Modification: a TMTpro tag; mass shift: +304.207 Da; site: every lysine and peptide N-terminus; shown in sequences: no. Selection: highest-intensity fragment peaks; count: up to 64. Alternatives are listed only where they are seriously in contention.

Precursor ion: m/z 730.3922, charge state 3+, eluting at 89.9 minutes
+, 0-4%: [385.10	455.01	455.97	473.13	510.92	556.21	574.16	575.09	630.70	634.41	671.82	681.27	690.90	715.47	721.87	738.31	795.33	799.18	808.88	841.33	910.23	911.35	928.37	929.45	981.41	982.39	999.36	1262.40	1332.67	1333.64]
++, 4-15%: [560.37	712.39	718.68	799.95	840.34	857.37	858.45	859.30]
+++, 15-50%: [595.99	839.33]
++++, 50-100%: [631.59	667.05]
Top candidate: TVESGLEVAAAPSVTPQAGT [90%]
Modifications: only the fixed ones | Chemical formula: C88[13C]7H158N22[15N]2O34 | Calculated mass: 2188.1548 Da | Precursor neutral mass: 2188.155 Da | Order taken from the database: T1-E7, P12-V14, P16-T20
Marked peaks: 473.13 y5, 510.92 b7++, 560.37 b8++, 595.99 b9++, 631.59 b10++, 667.05 b11++, 808.88 b14++, 839.33 y9-H2O, 840.34 y9-H2O M+1, 857.37 y9, 910.23 y10-H2O, 928.37 y10, 929.45 y10 M+1, 1332.67 b11, 1333.64 b11 M+1

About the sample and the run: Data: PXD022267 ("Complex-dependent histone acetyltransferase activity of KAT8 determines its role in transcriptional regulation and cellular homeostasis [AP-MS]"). The sample material stems from Homo sapiens. The study examines how the acetyltransferase KAT8 acts within the NSL and MSL complexes in human cells. For this interactome part, FLAG-tagged NSL complex members (KANSL2, KANSL3, KAT8) were immunoprecipitated from THP-1 cells and compared with parental THP-1 cells, four replicates each, multiplexed with TMTpro. Sample conditions: strain: THP-1; material: cells, anti-FLAG immunoprecipitate; treatment: anti-FLAG pull-down; mixed bait: parental, FLAG-KANSL2, FLAG-KANSL3, FLAG-KAT8. The sample was digested using trypsin. Spectra were acquired by CID fragmentation; the instrument was Orbitrap Fusion Lumos. Fragments were measured at unit resolution, so match them within 0.5 m/z.